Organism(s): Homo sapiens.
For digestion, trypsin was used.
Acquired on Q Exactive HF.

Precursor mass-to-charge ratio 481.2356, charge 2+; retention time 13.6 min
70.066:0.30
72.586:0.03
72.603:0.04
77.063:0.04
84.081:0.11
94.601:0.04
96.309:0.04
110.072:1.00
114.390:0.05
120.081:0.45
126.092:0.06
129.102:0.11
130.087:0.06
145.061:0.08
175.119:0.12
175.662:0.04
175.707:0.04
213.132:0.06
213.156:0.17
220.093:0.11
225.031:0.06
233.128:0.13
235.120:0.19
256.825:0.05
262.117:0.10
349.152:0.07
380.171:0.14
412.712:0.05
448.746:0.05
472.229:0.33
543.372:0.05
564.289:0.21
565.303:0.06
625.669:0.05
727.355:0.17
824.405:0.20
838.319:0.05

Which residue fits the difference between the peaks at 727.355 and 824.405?
Difference 97.050, in line with proline (P) (residue mass 97.053).

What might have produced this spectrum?
#1 HPYFNQR (prob. 95%)

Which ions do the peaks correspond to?
| m/z | ion |
|---|---|
| 175.12 | y1 +R |
| 564.29 | y4 +FNQ |
| 727.36 | y5 +Y |
| 824.41 | y6 +P |
| 412.71 | y6^2 |
| 235.12 | b2 +HP |
| 380.17 | b3-H2O |
| 472.23 | precursor-H2O^2 |
| 262.12 | int FN |
| 70.07 | immonium P |
| 110.07 | immonium H |
| 120.08 | immonium F |